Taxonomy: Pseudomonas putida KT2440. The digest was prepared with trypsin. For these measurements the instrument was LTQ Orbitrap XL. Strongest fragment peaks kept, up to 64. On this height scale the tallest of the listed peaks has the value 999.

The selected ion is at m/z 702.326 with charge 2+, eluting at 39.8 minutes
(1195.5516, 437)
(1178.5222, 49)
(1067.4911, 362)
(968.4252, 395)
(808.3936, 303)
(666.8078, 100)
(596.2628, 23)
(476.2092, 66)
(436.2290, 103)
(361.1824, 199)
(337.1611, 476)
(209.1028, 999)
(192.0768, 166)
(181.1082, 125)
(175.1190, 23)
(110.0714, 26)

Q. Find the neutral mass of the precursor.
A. 1402.637 Da, found by subtracting 1.00728 from the m/z and multiplying the difference by 2.

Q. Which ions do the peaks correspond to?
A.
175.1190,y1
808.3936,y7
968.4252,y8
1067.4911,y9
1195.5516,y10
666.8078,y11^2
209.1028,b2
337.1611,b3
436.2290,b4
596.2628,b5
1178.5222,y10-17
181.1082,a2
110.0714,Imm-H

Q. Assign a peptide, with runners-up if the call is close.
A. AHQVC(+57.02)PYSNATR
Estimated probability: 0.99

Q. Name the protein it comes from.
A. Organic hydroperoxide resistance protein (ohr, Q88LR9), residues 120 to 131.